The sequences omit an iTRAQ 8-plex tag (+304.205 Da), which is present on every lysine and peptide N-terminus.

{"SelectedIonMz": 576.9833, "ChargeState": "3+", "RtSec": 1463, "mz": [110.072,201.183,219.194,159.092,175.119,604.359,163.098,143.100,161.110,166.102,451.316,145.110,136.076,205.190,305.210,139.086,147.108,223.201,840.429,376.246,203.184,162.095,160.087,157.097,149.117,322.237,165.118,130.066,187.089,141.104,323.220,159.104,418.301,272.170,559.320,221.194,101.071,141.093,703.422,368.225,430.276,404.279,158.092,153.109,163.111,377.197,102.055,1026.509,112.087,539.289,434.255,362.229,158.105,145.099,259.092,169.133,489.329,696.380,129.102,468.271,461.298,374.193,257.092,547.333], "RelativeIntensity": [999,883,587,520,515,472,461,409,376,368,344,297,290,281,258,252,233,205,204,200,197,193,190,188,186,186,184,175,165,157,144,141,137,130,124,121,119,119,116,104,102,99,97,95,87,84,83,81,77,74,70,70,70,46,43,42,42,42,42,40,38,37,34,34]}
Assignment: ALDVWGSHEALAR
How sure: 0.99
Chemical formula: C70[13C]7H121N22[15N]O22
Error: +1.1 ppm
Intensity explained: 31%
Measured neutral mass: 1727.928 Da
Assigned peaks: 102.055 (immonium E) | 110.072 (immonium H) | 112.087 (immonium R-NH3) | 158.092 (y1-NH3) | 159.092 (immonium W) | 175.119 (y1) | 305.210 (intact tag) | 376.246 (b1) | 430.276 (y4) | 489.329 (b2) | 559.320 (y5) | 604.359 (b3) | 696.380 (y6) | 703.422 (b4) | 840.429 (y8) | 1026.509 (y9)

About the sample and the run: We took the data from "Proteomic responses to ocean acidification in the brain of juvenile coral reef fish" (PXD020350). The specimen is from Acanthochromis polyacanthus. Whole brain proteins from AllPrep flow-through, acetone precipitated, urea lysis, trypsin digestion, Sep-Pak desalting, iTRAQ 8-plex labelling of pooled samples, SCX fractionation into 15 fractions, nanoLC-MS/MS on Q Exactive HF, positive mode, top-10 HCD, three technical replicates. Recorded for this sample: material: whole brain; time: juvenile, 5 weeks old; extract: protein, tryptic peptides, SCX fractionated; mixed channels: control and elevated CO2 (short-term, long-term, inter-generational) for sensitive and tolerant parental phenotypes. The proteins underwent trypsin digestion. Run on Q Exactive HF.